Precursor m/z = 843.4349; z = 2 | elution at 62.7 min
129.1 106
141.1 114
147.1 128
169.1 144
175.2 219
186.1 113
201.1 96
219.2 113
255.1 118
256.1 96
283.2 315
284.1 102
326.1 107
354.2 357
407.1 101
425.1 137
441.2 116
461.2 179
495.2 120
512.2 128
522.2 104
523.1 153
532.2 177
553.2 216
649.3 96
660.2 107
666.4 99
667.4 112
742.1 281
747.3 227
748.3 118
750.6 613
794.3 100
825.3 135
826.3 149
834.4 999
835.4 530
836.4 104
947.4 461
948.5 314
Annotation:
mz,ion
175.2,y1
461.2,y4
532.2,y5
660.2,y6
747.3,y7
947.4,y9
666.4,y13++
750.6,y15++
284.1,b3
169.1,b2-H2O
522.2,b6-H2O
523.1,b6-NH3
441.2,a5
512.2,a6
748.3,y7 M+1
948.5,y9 M+1
Assignment: VSPANAAQISSQATANR (0.99)
Formula: C68H116N24O26; Monoisotopic mass: 1684.8493 Da; Mass error: +3.5 ppm; Bonds covered: 9 of 16; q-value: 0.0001; Order taken from the database: V1-S2, N5-Q8, I9-S10, T14-N16

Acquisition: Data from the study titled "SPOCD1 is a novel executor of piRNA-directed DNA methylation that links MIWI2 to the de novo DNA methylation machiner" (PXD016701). The sample was obtained from Mus musculus. Protein digestion was performed with trypsin. Note that the data were acquired on Orbitrap Fusion Lumos with HCD fragmentation. Fragments were measured at unit resolution, so match them within 0.5 m/z.